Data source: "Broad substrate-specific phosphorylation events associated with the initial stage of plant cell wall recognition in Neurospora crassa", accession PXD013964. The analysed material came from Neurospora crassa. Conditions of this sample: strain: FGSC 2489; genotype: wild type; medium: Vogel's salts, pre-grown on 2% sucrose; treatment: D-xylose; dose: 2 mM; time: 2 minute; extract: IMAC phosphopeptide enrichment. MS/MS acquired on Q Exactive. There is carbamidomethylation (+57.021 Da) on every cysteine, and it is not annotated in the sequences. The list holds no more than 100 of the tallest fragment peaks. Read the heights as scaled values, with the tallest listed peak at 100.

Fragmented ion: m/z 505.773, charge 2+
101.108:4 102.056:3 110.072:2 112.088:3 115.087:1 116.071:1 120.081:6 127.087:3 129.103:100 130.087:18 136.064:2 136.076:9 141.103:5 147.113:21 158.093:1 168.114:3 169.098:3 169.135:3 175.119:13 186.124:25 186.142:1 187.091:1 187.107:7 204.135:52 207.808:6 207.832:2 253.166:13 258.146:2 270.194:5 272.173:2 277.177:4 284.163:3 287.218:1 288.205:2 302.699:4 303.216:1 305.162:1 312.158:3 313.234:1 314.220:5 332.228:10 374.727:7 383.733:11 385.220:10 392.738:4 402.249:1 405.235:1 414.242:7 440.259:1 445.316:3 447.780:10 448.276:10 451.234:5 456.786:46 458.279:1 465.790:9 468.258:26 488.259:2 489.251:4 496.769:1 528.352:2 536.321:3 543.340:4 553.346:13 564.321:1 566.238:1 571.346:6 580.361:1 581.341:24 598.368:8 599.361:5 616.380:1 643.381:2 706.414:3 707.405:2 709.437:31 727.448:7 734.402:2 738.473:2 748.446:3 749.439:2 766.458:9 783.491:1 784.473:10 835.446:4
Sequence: KGRVLET(ph)K
Probability correct: 99%
Modified residues: phosphorylation on T7
Monoisotopic mass: 1009.5321 Da
Cleavages seen: 2 of 7
What each peak is: 129.103 -> y1-H2O | 456.786 -> parent-H3PO4^2+ | 186.124 -> b2 | 147.113 -> y1 | 130.087 -> y1-NH3 | 383.733 -> b7-H3PO4^2+ | 784.473 -> y7-H3PO4 | 766.458 -> b7-H3PO4 | 727.448 -> y6-H3PO4 | 571.346 -> y5-H3PO4 | 314.220 -> a3 | 392.738 -> y7-H3PO4^2+ | 101.108 -> a1 | 169.098 -> b2-NH3 | 102.056 -> imm E | 168.114 -> b2-H2O | 112.088 -> imm R-NH3 | 496.769 -> parent-H2O^2+